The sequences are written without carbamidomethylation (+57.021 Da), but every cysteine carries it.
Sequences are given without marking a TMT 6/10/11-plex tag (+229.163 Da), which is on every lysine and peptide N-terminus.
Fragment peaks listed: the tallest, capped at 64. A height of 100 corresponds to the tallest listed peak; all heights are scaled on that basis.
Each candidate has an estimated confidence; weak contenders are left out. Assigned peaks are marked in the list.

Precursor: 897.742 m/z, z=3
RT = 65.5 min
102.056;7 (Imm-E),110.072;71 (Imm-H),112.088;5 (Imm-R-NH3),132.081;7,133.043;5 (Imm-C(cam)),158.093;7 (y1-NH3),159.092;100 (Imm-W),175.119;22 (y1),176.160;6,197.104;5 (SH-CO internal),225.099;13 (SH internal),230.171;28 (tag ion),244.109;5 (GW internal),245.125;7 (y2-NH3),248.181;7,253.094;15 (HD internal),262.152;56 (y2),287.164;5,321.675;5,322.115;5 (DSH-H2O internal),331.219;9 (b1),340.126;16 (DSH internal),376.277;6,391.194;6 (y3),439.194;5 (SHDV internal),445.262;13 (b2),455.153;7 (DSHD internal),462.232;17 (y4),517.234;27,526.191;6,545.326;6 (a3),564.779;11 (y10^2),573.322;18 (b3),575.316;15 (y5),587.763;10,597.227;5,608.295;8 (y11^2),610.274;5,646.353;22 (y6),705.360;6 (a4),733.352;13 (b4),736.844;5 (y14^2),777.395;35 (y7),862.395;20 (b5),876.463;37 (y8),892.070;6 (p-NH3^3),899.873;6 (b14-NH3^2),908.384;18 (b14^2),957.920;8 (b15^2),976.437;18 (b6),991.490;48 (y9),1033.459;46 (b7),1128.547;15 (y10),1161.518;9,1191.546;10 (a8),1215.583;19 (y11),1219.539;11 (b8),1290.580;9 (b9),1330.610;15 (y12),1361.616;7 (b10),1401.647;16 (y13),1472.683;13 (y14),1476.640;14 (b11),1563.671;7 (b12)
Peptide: TNQCENGWAADSHDVMALAESR (very strong, 99%)
Bond coverage: 21 of 21 | Source protein: Alcohol dehydrogenase 8b (LOC100702802, A0A669BIC0) | Location: 110-131 | Order not shown by the fragments: none

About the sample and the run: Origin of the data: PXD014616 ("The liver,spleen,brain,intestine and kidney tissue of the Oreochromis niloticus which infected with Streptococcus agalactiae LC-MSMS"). The origin of the sample is Oreochromis niloticus niloticus. Recorded for this sample: fraction: 5. Enzyme used for proteolysis: trypsin. Instrument used: Q Exactive. Fragmentation used: HCD.